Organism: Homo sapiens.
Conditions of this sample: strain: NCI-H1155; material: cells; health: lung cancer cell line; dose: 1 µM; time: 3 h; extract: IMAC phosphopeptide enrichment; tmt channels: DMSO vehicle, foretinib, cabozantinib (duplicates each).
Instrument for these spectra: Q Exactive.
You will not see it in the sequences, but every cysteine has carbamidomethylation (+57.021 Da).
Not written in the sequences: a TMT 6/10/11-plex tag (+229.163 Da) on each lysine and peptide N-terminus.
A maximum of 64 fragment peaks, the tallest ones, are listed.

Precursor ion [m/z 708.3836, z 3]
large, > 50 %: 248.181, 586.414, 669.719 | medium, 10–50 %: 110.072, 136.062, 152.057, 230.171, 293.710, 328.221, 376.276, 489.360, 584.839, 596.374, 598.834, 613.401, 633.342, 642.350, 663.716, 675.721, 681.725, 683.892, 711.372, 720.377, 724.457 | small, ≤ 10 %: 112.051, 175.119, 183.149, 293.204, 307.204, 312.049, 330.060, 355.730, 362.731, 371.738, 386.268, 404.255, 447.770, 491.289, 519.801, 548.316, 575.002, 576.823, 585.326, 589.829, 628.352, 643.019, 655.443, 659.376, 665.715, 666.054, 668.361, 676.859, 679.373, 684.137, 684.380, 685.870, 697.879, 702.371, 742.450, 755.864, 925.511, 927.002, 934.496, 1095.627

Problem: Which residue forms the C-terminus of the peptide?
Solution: It is lysine (K).

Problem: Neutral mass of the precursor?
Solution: 2122.129 Da, i.e. (m/z − 1.00728) × 3.

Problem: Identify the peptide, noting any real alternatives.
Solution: RINPPSSGGTSSS[+79.9663]PIK (almost certain)

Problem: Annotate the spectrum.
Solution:
tag ion 230.171
y3^2 293.710
b3^2 307.204
y4-H3PO4^2 328.221
b4^2 355.730
y5-H3PO4^2 371.738
y1 376.276
b1 386.268
b5^2 404.255
b6^2 447.770
y2 489.360
b7^2 491.289
b8^2 519.801
b9^2 548.316
y3 586.414
b10-H2O^2 589.829
b3-NH3 596.374
b10^2 598.834
b3 613.401
b11-H2O^2 633.342
b11^2 642.350
y4-H3PO4 655.443
precursor-H3PO4^3 675.721
b12-H2O^2 676.859
b12^2 685.870
precursor-H2O^3 702.371
b13-H3PO4^2 720.377
y13^2 755.864
b9 1095.627

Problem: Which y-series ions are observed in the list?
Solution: y1, y2, y3 and y13.

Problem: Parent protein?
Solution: POU domain, class 2, transcription factor 1 (POU2F1, P14859), residues 436 to 451.

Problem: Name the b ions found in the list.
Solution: b1, b3, b4, b5, b6, b7, b8, b9, b10, b11 and b12.

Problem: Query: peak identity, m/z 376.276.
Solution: m/z 376.276 is y1: the last residue (K), charge 1+.